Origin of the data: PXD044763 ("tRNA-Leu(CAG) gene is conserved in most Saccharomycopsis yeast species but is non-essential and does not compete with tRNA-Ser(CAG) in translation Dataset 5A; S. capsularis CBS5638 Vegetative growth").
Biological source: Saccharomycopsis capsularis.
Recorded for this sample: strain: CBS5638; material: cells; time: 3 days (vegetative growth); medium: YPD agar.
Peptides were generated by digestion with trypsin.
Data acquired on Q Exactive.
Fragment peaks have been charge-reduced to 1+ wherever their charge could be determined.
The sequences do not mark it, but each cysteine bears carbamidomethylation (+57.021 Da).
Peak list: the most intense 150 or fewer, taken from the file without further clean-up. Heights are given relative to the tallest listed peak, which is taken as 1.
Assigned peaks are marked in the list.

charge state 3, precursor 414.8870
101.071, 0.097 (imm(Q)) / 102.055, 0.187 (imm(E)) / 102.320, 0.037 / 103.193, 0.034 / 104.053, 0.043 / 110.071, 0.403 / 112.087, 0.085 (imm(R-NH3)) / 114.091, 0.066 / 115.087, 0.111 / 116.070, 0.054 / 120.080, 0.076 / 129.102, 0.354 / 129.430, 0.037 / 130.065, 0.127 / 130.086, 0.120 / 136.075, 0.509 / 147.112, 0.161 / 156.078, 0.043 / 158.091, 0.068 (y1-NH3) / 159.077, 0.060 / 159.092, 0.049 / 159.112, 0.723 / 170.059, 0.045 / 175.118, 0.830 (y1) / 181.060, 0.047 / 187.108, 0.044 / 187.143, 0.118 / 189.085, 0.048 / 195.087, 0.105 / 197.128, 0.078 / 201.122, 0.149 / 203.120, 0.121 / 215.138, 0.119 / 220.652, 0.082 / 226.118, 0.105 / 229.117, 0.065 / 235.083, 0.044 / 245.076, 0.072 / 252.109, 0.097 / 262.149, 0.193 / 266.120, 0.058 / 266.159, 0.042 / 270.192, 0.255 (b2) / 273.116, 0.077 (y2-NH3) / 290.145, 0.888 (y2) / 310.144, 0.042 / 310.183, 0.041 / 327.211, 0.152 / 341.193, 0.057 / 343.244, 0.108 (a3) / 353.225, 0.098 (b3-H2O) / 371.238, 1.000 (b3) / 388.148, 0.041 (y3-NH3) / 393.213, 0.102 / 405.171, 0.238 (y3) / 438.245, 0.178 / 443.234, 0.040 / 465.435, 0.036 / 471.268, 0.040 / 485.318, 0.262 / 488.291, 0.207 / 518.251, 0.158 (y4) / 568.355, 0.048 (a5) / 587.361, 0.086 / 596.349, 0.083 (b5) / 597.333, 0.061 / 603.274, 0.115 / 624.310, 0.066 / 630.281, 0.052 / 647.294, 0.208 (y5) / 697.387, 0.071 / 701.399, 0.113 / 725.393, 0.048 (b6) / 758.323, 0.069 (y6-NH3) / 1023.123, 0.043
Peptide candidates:
1. RLTPQEIDDR, 99%
Modified residues: none
Formula: C51H87N17O19
Explained intensity: 42%
Backbone bonds with an ion: 7 of 9
From protein: Proteasome core particle subunit alpha 2 (DASC09_019060, A0AAV5QIS3)
Precursor neutral mass: 1241.639 Da
Order not fixed by the main ion series: R1-L2, P4-Q5